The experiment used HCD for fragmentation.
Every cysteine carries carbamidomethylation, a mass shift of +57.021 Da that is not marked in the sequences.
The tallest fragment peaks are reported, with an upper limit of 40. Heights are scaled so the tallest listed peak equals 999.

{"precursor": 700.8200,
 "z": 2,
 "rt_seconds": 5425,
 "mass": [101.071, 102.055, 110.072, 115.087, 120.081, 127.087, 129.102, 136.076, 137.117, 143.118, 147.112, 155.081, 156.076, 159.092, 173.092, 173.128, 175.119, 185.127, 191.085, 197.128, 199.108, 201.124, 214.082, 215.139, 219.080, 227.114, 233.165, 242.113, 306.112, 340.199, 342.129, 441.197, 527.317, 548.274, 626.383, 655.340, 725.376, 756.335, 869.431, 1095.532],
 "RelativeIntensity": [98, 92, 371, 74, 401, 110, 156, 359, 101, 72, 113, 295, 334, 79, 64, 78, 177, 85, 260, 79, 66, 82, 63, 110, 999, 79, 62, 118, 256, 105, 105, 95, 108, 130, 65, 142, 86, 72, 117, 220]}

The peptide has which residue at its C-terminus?
Histidine (H).

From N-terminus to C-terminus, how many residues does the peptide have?
13 residues.

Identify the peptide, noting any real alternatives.
#1 M(+15.99)ASPEDVSEVLAH (confidence 99%)

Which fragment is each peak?
imm. E 102.055, imm. H 110.072, b2-CH4SO 155.081, y1 156.076, int(LA) 185.127, a2 191.085, b2 219.080, y2 227.114, b3-CH4SO 242.113, b3 306.112, y3 340.199, int(PED) 342.129, int(PEDV) 441.197, y10++ 548.274, y6 655.340, y8 869.431, y10 1095.532

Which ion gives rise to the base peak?
What appears at m/z 219.080 is b2, namely the first 2 residues (MA), charge 1+.